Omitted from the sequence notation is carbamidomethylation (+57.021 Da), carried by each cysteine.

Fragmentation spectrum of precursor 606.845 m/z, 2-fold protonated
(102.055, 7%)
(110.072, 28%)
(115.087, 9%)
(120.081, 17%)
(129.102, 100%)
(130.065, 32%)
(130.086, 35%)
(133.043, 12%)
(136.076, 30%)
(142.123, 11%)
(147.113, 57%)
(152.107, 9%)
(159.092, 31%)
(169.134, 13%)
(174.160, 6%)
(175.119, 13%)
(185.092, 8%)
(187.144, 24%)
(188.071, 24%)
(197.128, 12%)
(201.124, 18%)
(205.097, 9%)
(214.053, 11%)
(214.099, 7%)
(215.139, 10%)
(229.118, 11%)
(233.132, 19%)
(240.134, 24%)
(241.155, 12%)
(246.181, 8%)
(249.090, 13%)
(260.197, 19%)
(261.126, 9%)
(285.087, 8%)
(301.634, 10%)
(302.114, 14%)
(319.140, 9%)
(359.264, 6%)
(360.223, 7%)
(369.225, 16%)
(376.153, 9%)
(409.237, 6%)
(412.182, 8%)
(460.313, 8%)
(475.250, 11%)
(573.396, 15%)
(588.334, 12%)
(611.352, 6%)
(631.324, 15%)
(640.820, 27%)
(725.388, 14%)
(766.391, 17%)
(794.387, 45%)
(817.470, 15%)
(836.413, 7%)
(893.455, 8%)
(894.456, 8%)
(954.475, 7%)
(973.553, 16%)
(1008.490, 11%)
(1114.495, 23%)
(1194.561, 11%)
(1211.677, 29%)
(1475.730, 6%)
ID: [Gln->pyro-Glu]-QKGDEVLTVIK (very high)
Formula: C54H93N13O18; Calculated monoisotopic mass: 1211.6762 Da; Explained intensity: 29%; Bond coverage: 7 of 10; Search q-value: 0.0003; Observed mass: 1211.675 Da
Matched peaks: 102.055 imm. E, 129.102 y1-H2O, 130.086 y1-NH3, 147.113 y1, 240.134 b2, 260.197 y2, 359.264 y3, 412.182 b4, 460.313 y4, 573.396 y5, 836.413 b8-H2O, 973.553 y9

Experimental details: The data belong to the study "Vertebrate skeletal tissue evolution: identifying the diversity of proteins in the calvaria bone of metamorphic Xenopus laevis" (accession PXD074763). Sample species: Xenopus laevis. The digest was prepared with trypsin. The data come from Q Exactive HF-X. Multiply charged fragments may be listed at their singly charged m/z, since the data were charge-deconvoluted.